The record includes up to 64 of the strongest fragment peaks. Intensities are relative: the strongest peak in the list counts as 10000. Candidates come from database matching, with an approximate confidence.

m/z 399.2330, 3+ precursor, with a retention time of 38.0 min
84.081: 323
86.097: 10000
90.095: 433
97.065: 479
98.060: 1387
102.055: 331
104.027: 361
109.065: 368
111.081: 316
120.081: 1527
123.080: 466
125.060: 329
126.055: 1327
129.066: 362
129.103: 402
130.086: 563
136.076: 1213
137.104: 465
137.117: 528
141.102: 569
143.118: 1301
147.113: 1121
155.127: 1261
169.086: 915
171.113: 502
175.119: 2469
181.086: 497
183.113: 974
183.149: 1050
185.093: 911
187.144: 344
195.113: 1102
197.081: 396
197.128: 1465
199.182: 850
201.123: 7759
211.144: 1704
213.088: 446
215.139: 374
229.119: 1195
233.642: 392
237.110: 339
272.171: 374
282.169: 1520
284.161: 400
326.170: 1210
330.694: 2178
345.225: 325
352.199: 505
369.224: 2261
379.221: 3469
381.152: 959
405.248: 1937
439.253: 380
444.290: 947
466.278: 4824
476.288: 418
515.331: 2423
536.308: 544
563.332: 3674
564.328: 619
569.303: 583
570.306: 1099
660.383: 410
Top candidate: N[Deamidated]LPLPPPPPPR - 99%
Modifications: deamidation on N1; Theoretical neutral mass: 1194.6761 Da; Precursor mass error: +0.9 ppm; Protein match: Heterogeneous nuclear ribonucleoprotein K (HNRNPK, P61978); Neutral mass: 1194.677 Da; Residues whose order the peaks leave open: N1-L2
Explained peaks: 86.097 = imm(L/I); 175.119 = y1; 183.149 = LP-CO internal; 195.113 = PP internal; 201.123 = a2; 211.144 = LP internal; 229.119 = b2; 233.642 = y4²⁺; 272.171 = y2; 282.169 = y5²⁺; 326.170 = b3; 330.694 = y6²⁺; 352.199 = y3-NH3; 369.224 = y3; 379.221 = y7²⁺; 405.248 = PLPP internal; 439.253 = b4; 466.278 = y4; 536.308 = b5; 563.332 = y5; 660.383 = y6

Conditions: Species of origin: Homo sapiens. Experimental condition: method: SILAC-SPROX, Q Exactive; silac mixed cell lines: MCF-7 and MDA-MB-231. The enzyme used for digestion was trypsin. Dissociation method: HCD.